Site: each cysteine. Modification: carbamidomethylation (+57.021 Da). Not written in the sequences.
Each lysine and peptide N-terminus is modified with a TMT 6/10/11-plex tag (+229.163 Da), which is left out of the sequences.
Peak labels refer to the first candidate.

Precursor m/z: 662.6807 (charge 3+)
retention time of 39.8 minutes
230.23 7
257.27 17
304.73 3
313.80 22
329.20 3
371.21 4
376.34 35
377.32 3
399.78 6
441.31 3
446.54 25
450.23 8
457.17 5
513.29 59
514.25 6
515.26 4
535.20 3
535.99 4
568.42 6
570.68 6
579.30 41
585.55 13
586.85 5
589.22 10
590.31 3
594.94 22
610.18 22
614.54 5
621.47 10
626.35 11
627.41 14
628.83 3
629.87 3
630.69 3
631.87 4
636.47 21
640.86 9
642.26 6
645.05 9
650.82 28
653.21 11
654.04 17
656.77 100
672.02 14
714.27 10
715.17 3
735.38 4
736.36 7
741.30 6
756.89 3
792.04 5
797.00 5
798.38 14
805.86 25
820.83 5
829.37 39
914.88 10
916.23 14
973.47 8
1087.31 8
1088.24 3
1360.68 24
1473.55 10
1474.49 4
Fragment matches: y_1 = 376.34; y_2 = 513.29; y_2^2+ = 257.27; y_3 = 626.35; y_3^2+ = 313.80; y_4 = 741.30; y_4^2+ = 371.21; y_5 = 798.38; y_5^2+ = 399.78; y_6^2+ = 450.23; y_9^2+ = 579.30; b_1 = 329.20; b_2 = 457.17; b_4 = 714.27; b_6 = 916.23; b_7 = 973.47; b_8 = 1087.31; b_9^2+ = 594.94; b_11 = 1360.68; b_12 = 1473.55; b_13^2+ = 805.86; b_3-NH3 = 568.42; b_8-H2O^2+ = 535.20; b_11-H2O^2+ = 672.02; b_13-H2O^2+ = 797.00; b_3 or b_9-H2O^2+ = 585.55; b_5 or y_13^2+ = 829.37; precursor-H2O^3+ = 656.77; y_1 13C = 377.32; y_2 13C = 514.25; b_4 13C = 715.17; b_8 13C = 1088.24; b_12 13C = 1474.49
Proposed sequence: VQQEDSGNTGDIHK
Posterior probability: 99%
Alternative assignments: nothing close
Modified residues: only the fixed ones; Molecular formula: C77[13C]8H138N22[15N]2O30; Calculated monoisotopic mass: 1985.0220 Da; Error: -0.9 ppm; Matched intensity: 67%; Bond coverage: 12 of 13; Taxon: Mus musculus

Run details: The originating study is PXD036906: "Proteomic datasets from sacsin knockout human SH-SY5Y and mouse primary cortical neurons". Sample species: Mus musculus. For digestion, trypsin was used. Fragmentation method: CID. Low-resolution MS/MS; allow 0.5 m/z on fragment masses.